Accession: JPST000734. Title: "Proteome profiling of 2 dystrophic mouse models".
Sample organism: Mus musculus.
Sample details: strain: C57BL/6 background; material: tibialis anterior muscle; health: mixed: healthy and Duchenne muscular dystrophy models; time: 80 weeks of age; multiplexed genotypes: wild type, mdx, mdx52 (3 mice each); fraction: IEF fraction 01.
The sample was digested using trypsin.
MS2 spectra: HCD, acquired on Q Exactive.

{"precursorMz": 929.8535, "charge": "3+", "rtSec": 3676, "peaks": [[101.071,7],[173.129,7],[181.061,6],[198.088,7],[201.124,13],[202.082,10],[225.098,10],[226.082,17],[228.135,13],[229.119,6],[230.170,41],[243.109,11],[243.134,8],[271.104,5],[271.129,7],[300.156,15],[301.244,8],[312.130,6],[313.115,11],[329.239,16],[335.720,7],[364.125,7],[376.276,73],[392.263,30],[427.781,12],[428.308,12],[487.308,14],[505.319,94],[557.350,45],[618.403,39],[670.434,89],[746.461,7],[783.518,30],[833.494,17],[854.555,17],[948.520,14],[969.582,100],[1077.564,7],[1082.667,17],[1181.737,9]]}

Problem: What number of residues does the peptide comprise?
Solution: 21 residues.

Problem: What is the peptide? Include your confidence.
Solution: (tmt)-VVELLADIVQNSSLEDSQIEK(tmt)
Assignment confidence: very strong, 99%

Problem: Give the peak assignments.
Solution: 376.276 is y1 +K(tmt) | 505.319 is y2 +E | 618.403 is y3 +I | 746.461 is y4 +Q | 833.494 is y5 +S | 948.520 is y6 +D | 1077.564 is y7 +E | 329.239 is b1 +(tmt)-V | 428.308 is b2 +V | 557.350 is b3 +E | 670.434 is b4 +L | 783.518 is b5 +L | 854.555 is b6 +A | 969.582 is b7 +D | 1082.667 is b8 +I | 1181.737 is b9 +V | 487.308 is y2-H2O | 301.244 is a1 | 173.129 is int. SL-CO | 201.124 is int. SL | 202.082 is int. NS | 228.135 is int. VQ | 229.119 is int. VE | 243.109 is int. QN | 243.134 is int. EL | 300.156 is int. LAD | 101.071 is Imm-Q | 230.170 is tag ion

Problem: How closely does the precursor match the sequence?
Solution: The error is +2.4 ppm, given a calculated m/z of 929.8512.

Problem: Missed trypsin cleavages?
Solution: It has none.